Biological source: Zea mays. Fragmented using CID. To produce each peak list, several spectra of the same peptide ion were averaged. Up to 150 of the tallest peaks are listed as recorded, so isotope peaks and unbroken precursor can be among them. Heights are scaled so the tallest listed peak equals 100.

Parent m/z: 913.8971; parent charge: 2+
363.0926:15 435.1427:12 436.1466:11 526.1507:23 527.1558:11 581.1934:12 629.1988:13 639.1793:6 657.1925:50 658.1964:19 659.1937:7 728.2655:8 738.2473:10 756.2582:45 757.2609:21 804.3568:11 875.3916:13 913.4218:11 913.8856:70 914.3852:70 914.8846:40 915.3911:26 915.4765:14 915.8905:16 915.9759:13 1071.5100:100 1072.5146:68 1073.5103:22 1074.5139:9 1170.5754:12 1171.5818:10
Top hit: SDC[Carbamidomethyl]YMVPVASHASGSMK [high, 90%]
Intensity explained: 88% | Backbone bonds with an ion: 6 of 16 | Order taken from the database: S1-C3, P7-V8, S10-K17
Matched peaks: 363.09: b3; 526.15: b4; 527.16: b4 M+1; 629.20: a5; 639.18: b5-H2O; 657.19: b5; 658.20: b5 M+1; 659.19: b5 M+2; 728.27: a6; 738.25: b6-H2O; 756.26: b6; 757.26: b6 M+1; 804.36: y8; 875.39: y9; 913.89: parent^2; 914.39: parent^2 M+1; 914.88: parent^2 M+2; 915.39: parent^2 M+3; 1071.51: y11; 1072.51: y11 M+1; 1073.51: y11 M+2; 1074.51: y11 M+3; 1170.58: y12; 1171.58: y12 M+1